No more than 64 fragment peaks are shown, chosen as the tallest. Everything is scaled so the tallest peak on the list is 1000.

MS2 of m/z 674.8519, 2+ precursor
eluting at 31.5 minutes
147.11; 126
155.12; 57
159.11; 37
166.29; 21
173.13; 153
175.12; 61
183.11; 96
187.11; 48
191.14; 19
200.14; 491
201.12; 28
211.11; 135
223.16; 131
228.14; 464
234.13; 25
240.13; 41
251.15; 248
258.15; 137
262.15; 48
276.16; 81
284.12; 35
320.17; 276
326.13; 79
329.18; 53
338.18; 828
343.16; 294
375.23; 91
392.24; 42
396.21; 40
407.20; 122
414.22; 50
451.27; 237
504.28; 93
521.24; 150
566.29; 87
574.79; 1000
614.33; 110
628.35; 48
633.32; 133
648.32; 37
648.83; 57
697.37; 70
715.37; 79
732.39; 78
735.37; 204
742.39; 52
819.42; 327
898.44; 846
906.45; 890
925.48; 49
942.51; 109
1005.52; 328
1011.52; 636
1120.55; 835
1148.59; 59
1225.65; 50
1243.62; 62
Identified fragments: y1+ +K (147.11), y2+ +E (276.16), y3+ +M (407.20), y4+ +N (521.24), y6+ +TL (735.37), y7+ +Y (898.44), y8+ +L (1011.52), y9++ +H (574.79), b2+ +SL (201.12), b3+ +H (338.18), b4+ +L (451.27), b5+ +Y (614.33), b6+ +T (715.37), b8+ +LN (942.51), y2-H2O+ (258.15), b2-H2O+ (183.11), b3-H2O+ (320.17), b6-H2O+ (697.37), b8-NH3+ (925.48), a2+ (173.13), LN-CO internal (200.14), LH-CO internal (223.16), LN internal (228.14), LH internal (251.15), TLN internal (329.18)
Possible identities:
1. SLHLYTLNMEK, probability 0.99
Mods: none; Formula: C60H97N15O18S; Calculated mass: 1347.6857 Da; Error: +2.6 ppm; Matched intensity: 61%; Cleavages seen: 9 of 10; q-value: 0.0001; Observed mass: 1347.689 Da

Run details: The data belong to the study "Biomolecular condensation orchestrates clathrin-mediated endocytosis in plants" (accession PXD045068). Source species: Arabidopsis thaliana. Recorded for this sample: strain: PSB-D; material: cell suspension culture. The peptides result from digestion with trypsin. Acquired on Q Exactive.